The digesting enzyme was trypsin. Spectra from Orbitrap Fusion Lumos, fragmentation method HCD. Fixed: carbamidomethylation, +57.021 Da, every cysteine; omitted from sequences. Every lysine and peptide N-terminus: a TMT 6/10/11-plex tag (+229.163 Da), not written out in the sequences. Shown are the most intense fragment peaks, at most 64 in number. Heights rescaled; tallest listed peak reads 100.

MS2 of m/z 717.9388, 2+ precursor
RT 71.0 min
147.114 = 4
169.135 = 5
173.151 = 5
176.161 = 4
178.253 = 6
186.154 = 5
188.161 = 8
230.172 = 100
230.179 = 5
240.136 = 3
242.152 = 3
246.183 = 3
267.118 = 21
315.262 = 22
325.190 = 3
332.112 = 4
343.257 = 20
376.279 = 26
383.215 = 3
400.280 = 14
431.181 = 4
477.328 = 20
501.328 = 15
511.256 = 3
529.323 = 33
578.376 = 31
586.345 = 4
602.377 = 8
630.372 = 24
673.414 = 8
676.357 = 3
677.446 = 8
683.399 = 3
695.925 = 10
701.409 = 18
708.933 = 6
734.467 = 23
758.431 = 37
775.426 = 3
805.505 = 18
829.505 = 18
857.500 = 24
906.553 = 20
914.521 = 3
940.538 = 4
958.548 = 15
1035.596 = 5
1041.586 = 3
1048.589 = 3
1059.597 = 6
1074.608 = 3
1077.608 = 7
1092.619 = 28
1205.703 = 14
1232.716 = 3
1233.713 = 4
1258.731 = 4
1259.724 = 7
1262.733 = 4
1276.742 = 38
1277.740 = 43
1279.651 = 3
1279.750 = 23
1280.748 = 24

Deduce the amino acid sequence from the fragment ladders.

The precursor m/z of 717.9388 at charge 2+ translates to a neutral mass of 1433.863 Da.

The y series goes from the C-terminus, and its starting value is water plus a proton (19.018):
y1 376.279: +357.261 = K(+229.16)
y2 477.328: +101.049 = T
y3 578.376: +101.048 = T
y4 677.446: +99.070 = V
y5 734.467: +57.021 = G
y6 805.505: +71.038 = A
y7 906.553: +101.048 = T
y8 1035.596: +129.043 = E
y9 1092.619: +57.023 = G
Subtracting the last y ion from MH+: 342.25 = L/I with the terminal +229.16

b ladder, read from the N-terminal end, beginning with a proton (1.007):
b1 343.257: +342.250 = L/I with the terminal +229.16
b2 400.280: +57.023 = G
b3 529.323: +129.043 = E
b4 630.372: +101.049 = T
b5 701.409: +71.037 = A
b6 758.431: +57.022 = G
b7 857.500: +99.069 = V
b8 958.548: +101.048 = T
b9 1059.597: +101.049 = T
MH+ - H2O - last b ion: 357.26 = K(+229.16)

This spectrum was matched to LGETAGVTTK, which has a computed mass of 1433.850 Da. These steps cannot tell L from I.

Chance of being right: 99%
Peak labels: 376.279 y1; 477.328 y2; 578.376 y3; 677.446 y4; 734.467 y5; 805.505 y6; 906.553 y7; 1035.596 y8; 1092.619 y9; 343.257 b1; 400.280 b2; 529.323 b3; 630.372 b4; 701.409 b5; 758.431 b6; 857.500 b7; 958.548 b8; 1059.597 b9; 1074.608 y9-H2O; 683.399 b5-H2O; 940.538 b8-H2O; 1041.586 b9-H2O; 315.262 a1; 501.328 a3; 602.377 a4; 673.414 a5; 829.505 a7; 708.933 precursor-H2O²⁺; 230.172 intact tag